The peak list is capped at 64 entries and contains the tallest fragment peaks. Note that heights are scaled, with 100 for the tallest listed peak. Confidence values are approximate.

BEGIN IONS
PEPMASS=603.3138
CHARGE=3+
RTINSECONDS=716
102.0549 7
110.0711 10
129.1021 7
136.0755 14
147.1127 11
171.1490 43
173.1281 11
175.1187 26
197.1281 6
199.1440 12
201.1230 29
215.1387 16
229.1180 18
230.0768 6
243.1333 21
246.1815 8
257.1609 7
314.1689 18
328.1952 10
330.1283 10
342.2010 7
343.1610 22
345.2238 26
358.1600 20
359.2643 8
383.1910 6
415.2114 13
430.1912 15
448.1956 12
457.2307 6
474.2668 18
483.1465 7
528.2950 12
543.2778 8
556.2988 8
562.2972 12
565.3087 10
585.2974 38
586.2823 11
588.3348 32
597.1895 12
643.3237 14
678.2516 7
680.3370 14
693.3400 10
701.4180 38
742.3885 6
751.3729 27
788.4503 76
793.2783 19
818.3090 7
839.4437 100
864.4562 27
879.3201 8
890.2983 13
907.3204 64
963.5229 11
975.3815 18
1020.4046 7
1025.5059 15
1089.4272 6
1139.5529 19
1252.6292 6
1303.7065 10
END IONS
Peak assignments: 147.1127 (y1) | 415.2114 (y3) | 528.2950 (y4) | 643.3237 (y5) | 742.3885 (y6) | 839.4437 (y7) | 1025.5059 (y9) | 1139.5529 (y10) | 1252.6292 (y11) | 199.1440 (b2) | 314.1689 (b3) | 556.2988 (b5) | 129.1021 (y1-H2O) | 171.1490 (a2) | 358.1600 (int DIE) | 383.1910 (int GEPV) | 457.2307 (int VDIE) | 562.2972 (int PVDLH) | 693.3400 (int PVDLHM) | 102.0549 (imm(E)) | 110.0711 (imm(H))
Match: VVDIELNGEPVDLHMK 80% / VVDIEINGEPVDLHMK 20%
Mass alone cannot separate the I and L versions.

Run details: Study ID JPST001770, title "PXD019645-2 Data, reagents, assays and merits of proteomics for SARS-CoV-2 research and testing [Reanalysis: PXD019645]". Digest: trypsin. MS used: Orbitrap Fusion Lumos.